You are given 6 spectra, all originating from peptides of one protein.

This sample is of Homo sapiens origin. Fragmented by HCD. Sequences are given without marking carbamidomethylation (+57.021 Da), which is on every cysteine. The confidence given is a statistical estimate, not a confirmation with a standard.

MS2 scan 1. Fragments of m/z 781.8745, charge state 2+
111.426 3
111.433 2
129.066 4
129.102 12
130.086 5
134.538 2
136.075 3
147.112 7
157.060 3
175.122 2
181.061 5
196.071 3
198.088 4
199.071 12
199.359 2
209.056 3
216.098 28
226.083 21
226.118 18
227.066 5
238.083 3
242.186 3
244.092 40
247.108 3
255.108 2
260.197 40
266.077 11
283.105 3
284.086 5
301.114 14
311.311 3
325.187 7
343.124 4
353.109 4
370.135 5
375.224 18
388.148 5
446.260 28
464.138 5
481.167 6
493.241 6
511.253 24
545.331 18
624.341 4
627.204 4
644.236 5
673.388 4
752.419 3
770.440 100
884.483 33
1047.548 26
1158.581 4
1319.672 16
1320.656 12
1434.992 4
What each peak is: y1-H2O (129.102); y1-NH3 (130.086); immonium Y (136.075); y1 (147.112); a2 (216.098); b2-H2O (226.083); int(PQ) (226.118); b2-NH3 (227.066); y2-H2O (242.186); b2 (244.092); y2 (260.197); b3-H2O (283.105); b3-NH3 (284.086); b3 (301.114); int(PQV) (325.187); b4-H2O (370.135); y3 (375.224); b4 (388.148); y4 (446.260); int(PQVAD) (511.253); y5 (545.331); y6 (673.388); y7 (770.440); y8 (884.483); y9 (1047.548); y10-NH3 (1158.581); y12 (1319.672)
Best hit: NEGSQYNPQVADLK
How sure: almost certain, 99%

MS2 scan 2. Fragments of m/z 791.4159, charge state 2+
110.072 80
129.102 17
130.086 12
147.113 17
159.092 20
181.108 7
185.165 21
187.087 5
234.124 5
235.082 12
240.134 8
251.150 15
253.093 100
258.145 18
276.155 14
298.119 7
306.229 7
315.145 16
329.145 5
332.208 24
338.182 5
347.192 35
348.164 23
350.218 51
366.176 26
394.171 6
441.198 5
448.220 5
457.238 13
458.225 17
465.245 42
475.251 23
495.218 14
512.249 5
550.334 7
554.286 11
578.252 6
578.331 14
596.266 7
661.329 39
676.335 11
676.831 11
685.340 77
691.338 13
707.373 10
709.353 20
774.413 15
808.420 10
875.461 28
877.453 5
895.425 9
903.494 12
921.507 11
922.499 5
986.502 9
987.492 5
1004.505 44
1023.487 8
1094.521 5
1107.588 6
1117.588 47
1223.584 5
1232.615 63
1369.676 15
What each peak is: immonium H (110.072); y1-H2O (129.102); y1-NH3 (130.086); y1 (147.113); immonium W (159.092); a2 (185.165); int(IH) (251.150); int(HD) (253.093); y2-H2O (258.145); y2 (276.155); int(WQ) (315.145); int(QAE) (329.145); b3-H2O (332.208); y3 (347.192); b3 (350.218); int(IHD) (366.176); y4-H2O (457.238); y4-NH3 (458.225); b4 (465.245); y4 (475.251); int(HDIE) (495.218); a5 (550.334); b5 (578.331); y5 (661.329); y11-H2O++ (676.335); y11-NH3++ (676.831); y11++ (685.340); b6 (707.373); b12-H2O++ (709.353); y6 (774.413); b7 (808.420); y7 (875.461); b8-H2O (903.494); b8 (921.507); y8-H2O (986.502); y8 (1004.505); b9 (1107.588); y9 (1117.588); y10 (1232.615); y11 (1369.676)
Best hit: VIHDIETLWQAEK
How sure: almost certain, 99%

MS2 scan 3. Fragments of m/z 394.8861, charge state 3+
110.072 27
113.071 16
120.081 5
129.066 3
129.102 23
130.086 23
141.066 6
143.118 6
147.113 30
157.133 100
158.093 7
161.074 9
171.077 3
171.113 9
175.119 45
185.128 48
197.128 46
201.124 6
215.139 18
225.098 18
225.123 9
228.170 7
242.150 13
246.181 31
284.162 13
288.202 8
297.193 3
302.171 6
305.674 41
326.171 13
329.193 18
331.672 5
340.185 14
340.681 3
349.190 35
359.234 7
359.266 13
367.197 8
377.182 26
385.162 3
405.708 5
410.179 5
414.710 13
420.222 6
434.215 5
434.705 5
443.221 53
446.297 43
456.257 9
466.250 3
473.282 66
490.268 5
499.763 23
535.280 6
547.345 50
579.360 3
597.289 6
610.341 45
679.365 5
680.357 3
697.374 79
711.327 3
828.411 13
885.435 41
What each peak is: immonium H (110.072); int(LG-CO) (143.118); a2 (157.133); y1-NH3 (158.093); int(LG) (171.113); y1 (175.119); b2 (185.128); int(SH) (225.098); int(ALG) (242.150); y2 (288.202); y5++ (305.674); y6-H2O++ (340.185); y6-NH3++ (340.681); y6++ (349.190); y7-H2O++ (405.708); int(SHNA) (410.179); y7++ (414.710); y8-H2O++ (434.215); y8-NH3++ (434.705); y8++ (443.221); y4-NH3 (456.257); y4 (473.282); y9++ (499.763); y10++ (535.280); y5 (610.341); y6-H2O (679.365); y6 (697.374); y7 (828.411); y8 (885.435)
Best hit: LALGMSHNAIR
How sure: almost certain, 99%

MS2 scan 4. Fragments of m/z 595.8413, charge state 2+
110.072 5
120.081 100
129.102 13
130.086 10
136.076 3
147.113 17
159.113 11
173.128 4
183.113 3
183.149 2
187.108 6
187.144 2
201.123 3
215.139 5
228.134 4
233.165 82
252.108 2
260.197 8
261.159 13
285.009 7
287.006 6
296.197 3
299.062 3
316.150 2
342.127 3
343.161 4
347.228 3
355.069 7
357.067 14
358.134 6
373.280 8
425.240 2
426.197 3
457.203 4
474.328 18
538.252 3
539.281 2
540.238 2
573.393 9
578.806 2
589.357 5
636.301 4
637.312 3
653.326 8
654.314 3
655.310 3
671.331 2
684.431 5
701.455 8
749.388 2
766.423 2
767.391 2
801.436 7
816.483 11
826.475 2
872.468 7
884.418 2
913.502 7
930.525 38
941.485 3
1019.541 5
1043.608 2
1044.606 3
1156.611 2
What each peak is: immonium F (120.081); y1-H2O (129.102); y1-NH3 (130.086); y1 (147.113); int(VT-CO) (173.128); int(VT-H2O) (183.113); int(TL-CO) (187.144); int(VT) (201.123); int(TL) (215.139); int(LN) (228.134); a2 (233.165); y2 (260.197); b2 (261.159); int(LND) (343.161); int(NDQ) (358.134); y3 (373.280); int(NDQV) (457.203); y4 (474.328); y5 (573.393); y6-NH3 (684.431); y6 (701.455); y7 (816.483); y8-NH3 (913.502); y8 (930.525); y9 (1043.608)
Best hit: FLNDQVTLLK
How sure: almost certain, 99%

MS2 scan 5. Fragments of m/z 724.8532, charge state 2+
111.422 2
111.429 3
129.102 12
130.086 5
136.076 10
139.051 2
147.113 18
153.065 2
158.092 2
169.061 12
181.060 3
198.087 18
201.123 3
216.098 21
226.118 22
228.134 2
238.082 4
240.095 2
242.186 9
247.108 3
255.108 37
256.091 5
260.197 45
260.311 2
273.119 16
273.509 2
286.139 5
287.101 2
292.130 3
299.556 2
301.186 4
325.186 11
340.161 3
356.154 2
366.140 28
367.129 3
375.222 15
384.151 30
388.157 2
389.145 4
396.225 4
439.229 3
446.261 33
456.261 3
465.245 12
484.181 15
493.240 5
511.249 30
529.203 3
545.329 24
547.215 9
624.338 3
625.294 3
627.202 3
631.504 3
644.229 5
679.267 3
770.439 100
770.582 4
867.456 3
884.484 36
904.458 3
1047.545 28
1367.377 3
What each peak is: y1-H2O (129.102); y1-NH3 (130.086); immonium Y (136.076); y1 (147.113); b2-H2O (169.061); int(SQ-H2O) (198.087); int(SQ) (216.098); int(PQ) (226.118); int(QV) (228.134); y2-H2O (242.186); int(GSQ-H2O) (255.108); b3-H2O (256.091); y2 (260.197); int(GSQ) (273.119); int(VAD) (286.139); int(QY) (292.130); int(PQV) (325.186); int(NPQ) (340.161); y3 (375.222); b4-H2O (384.151); int(PQVA) (396.225); int(NPQV) (439.229); y4 (446.261); int(PQVAD) (511.249); y5 (545.329); b5-H2O (547.215); int(PQVADL) (624.338); b6 (679.267); y7 (770.439); y8-NH3 (867.456); y8 (884.484); y9 (1047.545)
Best hit: EGSQYNPQVADLK
How sure: almost certain, 99%

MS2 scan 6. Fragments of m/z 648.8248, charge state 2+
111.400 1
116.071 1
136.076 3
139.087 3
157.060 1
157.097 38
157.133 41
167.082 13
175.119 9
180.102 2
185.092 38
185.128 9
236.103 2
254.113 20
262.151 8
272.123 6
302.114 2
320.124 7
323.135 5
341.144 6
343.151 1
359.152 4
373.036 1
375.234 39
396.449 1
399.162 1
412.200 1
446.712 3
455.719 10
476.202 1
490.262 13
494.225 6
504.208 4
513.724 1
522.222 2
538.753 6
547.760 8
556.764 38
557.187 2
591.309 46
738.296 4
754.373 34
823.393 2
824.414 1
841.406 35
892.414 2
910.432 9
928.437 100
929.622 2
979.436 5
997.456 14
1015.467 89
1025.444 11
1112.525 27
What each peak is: immonium Y (136.076); int(PS-CO) (157.097); a2 (157.133); int(PS-H2O) (167.082); y1 (175.119); int(PS) (185.092); b2 (185.128); int(PSS-H2O) (254.113); y2 (262.151); int(PSS) (272.123); y3 (375.234); y7-H2O++ (412.200); y8-H2O++ (455.719); y4 (490.262); int(PSSSY) (522.222); y10-H2O++ (547.760); y10++ (556.764); y5 (591.309); y6 (754.373); y7-H2O (823.393); y7 (841.406); y8-H2O (910.432); y8 (928.437); y9-H2O (997.456); y9 (1015.467); y10 (1112.525)
Best hit: ALPSSSYTDLSR
How sure: almost certain, 99%

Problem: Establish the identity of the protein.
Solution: Peroxisome proliferator-activated receptor delta (PPARD, Q03181).

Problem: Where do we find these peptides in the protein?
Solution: ALPSSSYTDLSR (36-47), LALGMSHNAIR (134-144), NEGSQYNPQVADLK (163-176), EGSQYNPQVADLK (164-176), VIHDIETLWQAEK (212-224), FLNDQVTLLK (274-283).

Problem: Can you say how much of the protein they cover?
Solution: They cover 60 of 441 residues (14%).